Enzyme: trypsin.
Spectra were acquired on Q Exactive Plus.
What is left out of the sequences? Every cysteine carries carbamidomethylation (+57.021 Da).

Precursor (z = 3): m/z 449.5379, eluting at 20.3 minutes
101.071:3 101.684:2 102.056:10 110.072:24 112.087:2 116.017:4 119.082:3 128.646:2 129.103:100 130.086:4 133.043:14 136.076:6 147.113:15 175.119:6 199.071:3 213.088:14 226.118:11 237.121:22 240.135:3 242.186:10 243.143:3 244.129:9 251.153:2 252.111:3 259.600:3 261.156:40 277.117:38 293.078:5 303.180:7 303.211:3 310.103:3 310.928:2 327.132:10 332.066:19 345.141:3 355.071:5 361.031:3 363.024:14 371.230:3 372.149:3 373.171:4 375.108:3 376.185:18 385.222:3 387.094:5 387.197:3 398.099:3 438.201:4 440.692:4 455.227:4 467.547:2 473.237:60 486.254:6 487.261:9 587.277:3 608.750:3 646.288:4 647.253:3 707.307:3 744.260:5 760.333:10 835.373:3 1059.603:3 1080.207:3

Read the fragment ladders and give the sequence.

For the precursor at m/z 449.5379 in charge state 3+, the neutral mass is 1345.592 Da.

y series from the C-terminal end, starting value H2O + H+ (19.018):
y1 147.113: +128.095 = K
y2 261.156: +114.043 = N
y3 376.185: +115.029 = D
y4 473.237: +97.052 = P
y5 587.277: +114.040 = N
Between the last y ion and the whole peptide (MH+): 759.32 = a gap, not read here

b ladder, starting at 1.007 for a proton, read from the N-terminus:
b2 242.186: +241.179 = possibly K + L/I (order not shown)
b3 371.230: +129.044 = E
b4 486.254: +115.024 = D
b5 646.288: +160.034 = C(+57.02)
b6 760.333: +114.045 = N

Partial sequence: [241.179 Da]EDCNNPDNK.

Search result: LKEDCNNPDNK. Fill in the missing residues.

- LK: calculated 241.179, observed 241.179
The peptide's calculated mass is 1345.593 Da.

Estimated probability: 0.99
Interpreted peaks: 102.06 imm(E), 129.10 y(1)-H2O, 130.09 y(1)-NH3, 133.04 imm(C(cam)), 147.11 y(1), 237.12 y(4)²⁺, 242.19 b(2), 244.13 y(2)-NH3, 261.16 y(2), 327.13 internal-NPD, 371.23 b(3), 372.15 b(6)-NH3²⁺, 373.17 internal-KED, 376.19 y(3), 455.23 y(4)-H2O, 473.24 y(4), 486.25 b(4), 587.28 y(5), 608.75 y(10)-NH3²⁺, 646.29 b(5), 760.33 b(6)